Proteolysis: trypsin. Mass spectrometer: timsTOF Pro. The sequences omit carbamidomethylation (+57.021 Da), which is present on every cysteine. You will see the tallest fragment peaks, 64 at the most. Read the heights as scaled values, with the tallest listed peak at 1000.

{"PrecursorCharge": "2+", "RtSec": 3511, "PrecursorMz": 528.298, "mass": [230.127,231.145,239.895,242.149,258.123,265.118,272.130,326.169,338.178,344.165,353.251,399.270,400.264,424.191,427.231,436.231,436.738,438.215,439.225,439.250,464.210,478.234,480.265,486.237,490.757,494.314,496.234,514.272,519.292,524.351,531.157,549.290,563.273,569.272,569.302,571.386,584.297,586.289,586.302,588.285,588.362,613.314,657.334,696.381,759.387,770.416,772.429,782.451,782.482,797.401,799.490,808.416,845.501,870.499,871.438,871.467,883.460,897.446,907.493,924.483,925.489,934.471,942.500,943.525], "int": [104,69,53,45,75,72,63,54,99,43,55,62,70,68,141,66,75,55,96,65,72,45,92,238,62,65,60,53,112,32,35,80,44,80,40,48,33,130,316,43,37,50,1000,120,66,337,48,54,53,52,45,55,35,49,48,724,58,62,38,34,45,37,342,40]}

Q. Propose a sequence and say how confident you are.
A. IATLAFTYR, 99%

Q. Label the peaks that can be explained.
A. internal TY (265.118); y2 (338.178); y7-18^2 (427.231); y7^2 (436.231); y3 (439.225); precursor-18^2 (519.292); y4-17 (569.272); y4 (586.302); y5 (657.334); y6 (770.416); y7 (871.467); y8-18 (924.483); y8-17 (925.489); y8 (942.500)